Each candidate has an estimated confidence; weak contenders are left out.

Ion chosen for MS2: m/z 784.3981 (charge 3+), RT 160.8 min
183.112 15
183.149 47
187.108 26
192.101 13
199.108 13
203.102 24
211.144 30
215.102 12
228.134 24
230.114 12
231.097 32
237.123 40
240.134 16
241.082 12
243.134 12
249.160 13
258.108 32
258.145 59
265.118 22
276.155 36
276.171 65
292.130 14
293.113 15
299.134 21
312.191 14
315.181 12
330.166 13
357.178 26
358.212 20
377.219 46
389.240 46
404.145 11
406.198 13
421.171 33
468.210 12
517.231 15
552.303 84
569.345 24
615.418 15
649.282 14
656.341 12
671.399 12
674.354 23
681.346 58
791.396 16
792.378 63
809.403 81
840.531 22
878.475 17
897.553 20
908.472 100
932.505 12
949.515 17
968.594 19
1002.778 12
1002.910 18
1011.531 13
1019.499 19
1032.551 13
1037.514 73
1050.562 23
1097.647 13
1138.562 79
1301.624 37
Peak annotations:
183.149: int PI-CO
199.108: int TP
203.102: int TE-CO
211.144: int PI
228.134: int VQ
230.114: int GAT
231.097: int TE
237.123: int TY-CO
243.134: int LE
258.108: int QE
258.145: y2-H2O
265.118: int TY
276.155: y2
276.171: b2
292.130: int FSG
293.113: int EY
312.191: int TPI
330.166: int TEV
357.178: int EVQ
358.212: int PIF
377.219: b3
389.240: y3
406.198: int EYL
421.171: int QEY
552.303: y4
569.345: b5-H2O
681.346: y5
791.396: y6-H2O
792.378: y6-NH3
809.403: y6
878.475: b8
908.472: y7
949.515: b9
1019.499: y8-H2O
1032.551: b10-H2O
1037.514: y8
1050.562: b10
1138.562: y9
1301.624: y10
Match: FKTPIFSGATYTEVQEYLEK
Assignment confidence: 99%
Mods: none | Theoretical neutral mass: 2350.1733 Da | Precursor error: -0.3 ppm | Matched intensity: 78% | Species: Chlorobaculum tepidum | Neutral mass: 2350.172 Da | Order taken from the database: F1-K2, P4-G8, E19-K20

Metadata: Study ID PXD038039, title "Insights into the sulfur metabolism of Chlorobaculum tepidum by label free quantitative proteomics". The sample material stems from Chlorobaculum tepidum TLS. Experimental condition: material: whole cell lysate; time: 40 hours post incubation. Protein digestion was performed with trypsin. Ions fragmented via HCD.